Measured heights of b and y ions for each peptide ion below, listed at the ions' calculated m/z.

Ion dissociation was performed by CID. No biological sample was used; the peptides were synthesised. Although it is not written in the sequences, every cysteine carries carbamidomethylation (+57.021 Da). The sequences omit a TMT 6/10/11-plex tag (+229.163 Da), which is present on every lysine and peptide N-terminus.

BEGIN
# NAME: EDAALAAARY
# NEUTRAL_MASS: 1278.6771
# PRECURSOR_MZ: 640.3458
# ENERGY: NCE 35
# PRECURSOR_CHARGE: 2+
peak_mz	Relative %	ion
332.692	2	y6++
338.182	4	y2+
359.213	15	b1+
409.219	3	y3+
461.243	1	y9++
474.240	100	b2+
480.257	6	y4+
545.277	13	b3+
549.809	91	b9++
551.294	26	y5+
616.314	27	b4+
664.378	9	y6+
729.398	32	b5+
735.415	13	y7+
800.435	33	b6+
806.452	88	y8+
871.472	23	b7+
921.479	18	y9+
942.509	15	b8+
END

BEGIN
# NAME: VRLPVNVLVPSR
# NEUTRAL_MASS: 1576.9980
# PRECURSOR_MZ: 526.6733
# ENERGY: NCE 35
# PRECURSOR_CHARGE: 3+
peak_mz	Relative %	ion
175.119	10	y1+
243.174	11	b2++
262.151	1	y2+
286.182	2	y5++
299.716	3	b3++
329.239	2	b1+
348.242	3	b4++
359.204	21	y3+
397.776	5	b5++
454.798	38	b6++
458.272	27	y4+
485.340	2	b2+
490.798	34	y9++
504.332	50	b7++
547.340	4	y10++
560.874	100	b8++
571.356	40	y5+
598.424	1	b3+
610.408	60	b9++
625.391	2	y11++
658.934	3	b10++
670.425	13	y6+
702.450	27	b11++
784.468	16	y7+
794.545	2	b5+
883.536	1	y8+
908.588	4	b6+
980.589	4	y9+
1007.656	3	b7+
1093.673	1	y10+
1120.740	4	b8+
1219.809	3	b9+
END

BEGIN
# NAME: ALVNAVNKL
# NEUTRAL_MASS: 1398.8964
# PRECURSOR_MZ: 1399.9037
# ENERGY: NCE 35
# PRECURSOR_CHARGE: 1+
peak_mz	Relative %	ion
414.291	4	b2+
489.360	6	y2+
513.360	8	b3+
603.403	21	y3+
627.403	18	b4+
698.440	24	b5+
702.471	12	y4+
773.508	12	y5+
797.508	26	b6+
887.551	26	y6+
911.551	20	b7+
986.620	15	y7+
1099.704	22	y8+
1268.809	100	b8+
END

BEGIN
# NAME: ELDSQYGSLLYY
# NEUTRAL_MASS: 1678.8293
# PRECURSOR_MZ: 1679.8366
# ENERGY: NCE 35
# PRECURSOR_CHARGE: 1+
peak_mz	Relative %	ion
587.324	23	b3+
674.356	3	b4+
802.414	18	b5+
965.478	22	b6+
1022.499	13	b7+
1109.531	28	b8+
1222.615	49	b9+
1335.699	100	b10+
1498.763	77	b11+
END

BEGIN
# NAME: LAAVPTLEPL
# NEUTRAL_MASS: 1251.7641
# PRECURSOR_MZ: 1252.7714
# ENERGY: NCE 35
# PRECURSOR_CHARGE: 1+
peak_mz	Relative %	ion
414.291	16	b2+
485.328	31	b3+
584.397	87	b4+
669.382	10	y6+
681.450	1	b5+
768.450	2	y7+
782.497	9	b6+
895.581	27	b7+
1024.624	100	b8+
1121.677	3	b9+
END

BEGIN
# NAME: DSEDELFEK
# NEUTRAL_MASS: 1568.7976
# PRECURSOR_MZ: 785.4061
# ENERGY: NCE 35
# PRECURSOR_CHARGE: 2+
peak_mz	Relative %	ion
345.197	21	b1+
376.276	31	y1+
432.229	5	b2+
505.318	20	y2+
561.272	16	b3+
652.387	29	y3+
676.299	100	b4+
765.471	28	y4+
805.341	28	b5+
894.513	63	y5+
918.425	24	b6+
1009.540	18	y6+
1065.494	17	b7+
1138.583	5	y7+
1194.536	23	b8+
1225.615	25	y8+
END

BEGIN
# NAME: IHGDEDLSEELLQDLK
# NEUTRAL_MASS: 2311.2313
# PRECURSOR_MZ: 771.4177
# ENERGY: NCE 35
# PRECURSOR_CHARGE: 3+
peak_mz	Relative %	ion
343.254	2	b1+
366.726	1	y4++
376.276	28	y1+
423.268	1	y5++
448.719	3	b6++
480.313	2	b2+
489.360	22	y2+
505.261	3	b7++
548.777	1	b8++
604.387	37	y3+
608.853	1	y8++
613.299	6	b9++
652.362	2	b4+
677.820	70	b10++
708.911	2	y10++
732.445	40	y4+
734.362	100	b11++
781.404	1	b5+
790.904	36	b12++
845.529	15	y5+
854.933	45	b13++
888.459	1	y13++
896.431	2	b6+
912.447	67	b14++
958.613	4	y6+
968.989	50	b15++
1009.515	3	b7+
1087.656	1	y7+
1096.547	1	b8+
1354.632	1	b10+
1467.716	1	b11+
END

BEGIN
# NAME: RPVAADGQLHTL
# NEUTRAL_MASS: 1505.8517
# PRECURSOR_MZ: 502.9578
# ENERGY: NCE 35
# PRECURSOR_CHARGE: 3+
peak_mz	Relative %	ion
233.150	7	y2+
362.737	2	b5++
370.208	7	y3+
420.250	100	b6++
448.761	2	b7++
483.293	7	y4+
512.775	30	y10++
569.333	84	b9++
637.862	50	b10++
668.373	14	y6+
688.386	2	b11++
1024.574	2	b8+
END

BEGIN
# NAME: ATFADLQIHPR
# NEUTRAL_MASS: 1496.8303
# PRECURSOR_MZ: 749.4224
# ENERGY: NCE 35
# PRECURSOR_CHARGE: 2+
peak_mz	Relative %	ion
272.172	7	y2+
301.207	10	b1+
402.255	8	b2+
409.231	7	y3+
522.315	6	y4+
548.799	3	y9++
549.323	9	b3+
613.840	10	b9++
620.361	9	b4+
650.373	5	y5+
662.367	3	b10++
735.387	71	b5+
763.457	100	y6+
848.472	6	b6+
878.484	10	y7+
949.521	13	y8+
976.530	20	b7+
1089.614	23	b8+
1096.590	12	y9+
1197.637	17	y10+
1226.673	11	b9+
1323.726	4	b10+
END

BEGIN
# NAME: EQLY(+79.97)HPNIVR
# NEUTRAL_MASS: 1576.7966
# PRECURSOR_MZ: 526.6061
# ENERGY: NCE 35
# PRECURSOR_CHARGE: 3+
peak_mz	Relative %	ion
175.119	5	y1+
274.187	4	y2+
299.687	18	y5++
359.213	9	b1+
368.217	9	y6++
387.271	6	y3+
487.271	8	b2+
489.731	3	y7++
490.726	32	b5++
501.314	13	y4+
546.273	2	y8++
596.273	12	b7++
598.367	100	y5+
600.355	28	b3+
652.816	18	b8++
702.350	19	b9++
735.426	8	y6+
843.385	34	b4+
978.456	2	y7+
980.444	11	b5+
END

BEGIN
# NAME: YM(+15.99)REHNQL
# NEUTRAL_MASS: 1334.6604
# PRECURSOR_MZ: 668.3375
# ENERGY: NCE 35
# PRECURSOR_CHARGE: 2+
peak_mz	Relative %	ion
256.135	1	y4++
260.160	3	y2+
374.203	5	y3+
393.234	24	b1+
413.210	1	b4++
481.739	18	b5++
511.262	19	y4+
538.761	36	b6++
540.269	3	b2+
602.790	100	b7++
640.305	15	y5+
696.370	7	b3+
796.406	9	y6+
825.413	11	b4+
943.441	14	y7+
962.472	9	b5+
1076.515	3	b6+
END

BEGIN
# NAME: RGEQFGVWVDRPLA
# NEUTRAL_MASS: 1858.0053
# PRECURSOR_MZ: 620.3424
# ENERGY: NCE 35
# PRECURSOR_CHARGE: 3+
peak_mz	Relative %	ion
193.639	1	b1++
286.164	13	y5++
300.192	5	y3+
350.701	13	b4++
386.271	3	b1+
424.235	9	b5++
428.737	4	y7++
443.293	1	b2+
452.746	66	b6++
456.293	40	y4+
502.280	41	b7++
571.320	45	y5+
572.335	19	b3+
580.317	2	y10++
595.319	46	b8++
644.854	28	b9++
670.388	54	y6+
700.394	6	b4+
702.367	100	b10++
780.418	14	b11++
847.462	4	b5+
856.468	76	y7+
904.484	19	b6+
955.536	9	y8+
1003.552	25	b7+
1012.557	12	y9+
1159.626	4	y10+
1189.632	2	b8+
1287.684	2	y11+
1288.700	2	b9+
END